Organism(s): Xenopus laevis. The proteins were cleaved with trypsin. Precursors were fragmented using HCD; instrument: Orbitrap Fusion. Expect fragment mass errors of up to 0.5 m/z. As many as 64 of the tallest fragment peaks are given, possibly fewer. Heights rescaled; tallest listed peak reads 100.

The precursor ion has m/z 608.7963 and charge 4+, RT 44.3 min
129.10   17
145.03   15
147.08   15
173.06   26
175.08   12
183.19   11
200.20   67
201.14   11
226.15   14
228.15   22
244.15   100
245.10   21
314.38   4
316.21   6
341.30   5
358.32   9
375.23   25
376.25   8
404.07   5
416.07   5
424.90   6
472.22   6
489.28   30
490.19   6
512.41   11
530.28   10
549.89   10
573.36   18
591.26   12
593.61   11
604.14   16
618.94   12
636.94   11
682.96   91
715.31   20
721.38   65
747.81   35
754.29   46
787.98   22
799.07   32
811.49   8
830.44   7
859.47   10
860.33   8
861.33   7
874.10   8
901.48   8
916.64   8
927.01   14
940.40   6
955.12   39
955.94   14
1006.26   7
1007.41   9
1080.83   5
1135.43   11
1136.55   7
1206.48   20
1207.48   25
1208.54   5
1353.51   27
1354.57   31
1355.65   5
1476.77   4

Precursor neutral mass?
2431.156 Da, calculated as (m/z − 1.00728) × 4.

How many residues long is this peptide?
21 residues in total.

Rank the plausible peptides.
ATVDHGNDEEKFRCDLLNISR [very strong, 99%]

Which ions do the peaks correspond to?
175.08 y1, 375.23 y3, 489.28 y4, 715.31 y6, 830.44 y7, 416.07 y7²⁺, 618.94 y10²⁺, 747.81 y12²⁺, 955.12 y16²⁺, 1080.83 y18²⁺, 721.38 y18³⁺, 754.29 y19³⁺, 787.98 y20³⁺, 173.06 b2, 859.47 b15²⁺, 573.36 b15³⁺, 472.22 y4-NH3, 1476.77 y12-NH3, 145.03 a2, 244.15 a3, 358.32 y6²⁺ or y3-NH3, 682.96 y11²⁺ or y17³⁺, 376.25 y3 iso1, 490.19 y4 iso1